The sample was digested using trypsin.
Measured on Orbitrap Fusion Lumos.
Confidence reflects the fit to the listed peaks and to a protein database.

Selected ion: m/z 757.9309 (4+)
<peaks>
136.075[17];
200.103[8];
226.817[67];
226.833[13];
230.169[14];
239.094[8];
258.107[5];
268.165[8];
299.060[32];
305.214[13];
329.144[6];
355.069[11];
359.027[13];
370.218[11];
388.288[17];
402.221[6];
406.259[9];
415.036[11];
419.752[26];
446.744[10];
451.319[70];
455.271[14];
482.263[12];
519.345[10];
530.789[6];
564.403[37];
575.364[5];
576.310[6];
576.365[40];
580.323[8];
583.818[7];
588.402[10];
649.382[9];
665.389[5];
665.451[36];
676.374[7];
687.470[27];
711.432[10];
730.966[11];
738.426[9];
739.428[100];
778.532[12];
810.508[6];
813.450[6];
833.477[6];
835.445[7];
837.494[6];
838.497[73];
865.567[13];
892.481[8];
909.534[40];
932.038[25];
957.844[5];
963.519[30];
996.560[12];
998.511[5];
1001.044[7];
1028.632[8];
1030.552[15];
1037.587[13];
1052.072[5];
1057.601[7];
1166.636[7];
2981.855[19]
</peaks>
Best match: (+304.21)-TLGYVAQEGESEK(+304.21)YSLTLK(+304.21) 0.99
Calculated mass: 3027.6950 Da; Precursor mass error: -0.2 ppm; Cleavages seen: 15 of 18; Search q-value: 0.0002
Assignments: 136.075 [imm Y]; 200.103 [int. AQ]; 258.107 [int. QE]; 305.214 [intact tag]; 329.144 [int. AQE]; 406.259 [b1]; 451.319 [y1]; 519.345 [b2]; 564.403 [y2]; 576.365 [b3]; 649.382 [int. SEK(+304.21)]; 665.451 [y3]; 711.432 [a4]; 730.966 [y7^2+]; 739.428 [b4]; 778.532 [y4]; 810.508 [a5]; 838.497 [b5]; 865.567 [y5]; 909.534 [b6]; 932.038 [y11^2+]; 996.560 [y12^2+]; 1001.044 [b13^2+]; 1028.632 [y6]; 1037.587 [b7]; 1052.072 [y13-17^2+]; 1166.636 [b8]